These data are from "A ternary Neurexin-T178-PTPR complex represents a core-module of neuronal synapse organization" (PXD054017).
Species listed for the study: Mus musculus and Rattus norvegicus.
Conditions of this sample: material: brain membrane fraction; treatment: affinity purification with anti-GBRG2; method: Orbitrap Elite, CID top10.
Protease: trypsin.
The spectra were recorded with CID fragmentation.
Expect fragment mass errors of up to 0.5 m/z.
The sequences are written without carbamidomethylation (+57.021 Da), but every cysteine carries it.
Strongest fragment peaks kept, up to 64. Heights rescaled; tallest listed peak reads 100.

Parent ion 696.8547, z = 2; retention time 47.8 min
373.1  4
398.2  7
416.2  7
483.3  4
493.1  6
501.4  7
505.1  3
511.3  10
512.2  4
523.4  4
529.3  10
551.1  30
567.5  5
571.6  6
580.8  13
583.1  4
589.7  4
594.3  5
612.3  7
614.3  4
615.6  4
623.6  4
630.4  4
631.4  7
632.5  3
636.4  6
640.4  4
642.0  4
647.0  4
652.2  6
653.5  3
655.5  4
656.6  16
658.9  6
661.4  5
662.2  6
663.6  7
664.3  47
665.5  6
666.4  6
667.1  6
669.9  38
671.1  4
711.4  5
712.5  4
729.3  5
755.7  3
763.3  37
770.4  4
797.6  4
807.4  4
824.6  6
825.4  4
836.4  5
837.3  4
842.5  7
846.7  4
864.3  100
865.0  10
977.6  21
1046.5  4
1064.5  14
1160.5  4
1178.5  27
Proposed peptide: ITNSLTVLCS(+27.99)EK
Match confidence: 90%
Intensity explained: 59%; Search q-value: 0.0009; Order taken from the database: I1-T2, C9-K12
Peaks accounted for:
- 551.1: y4
- 664.3: y5
- 763.3: y6
- 864.3: y7
- 977.6: y8
- 1064.5: y9
- 1178.5: y10
- 416.2: b4
- 529.3: b5
- 630.4: b6
- 842.5: b8
- 1046.5: y9-H2O
- 1160.5: y10-H2O
- 580.8: y10-H2O(2+)
- 398.2: b4-H2O
- 511.3: b5-H2O
- 612.3: b6-H2O
- 711.4: b7-H2O
- 824.6: b8-H2O
- 665.5: y5 13C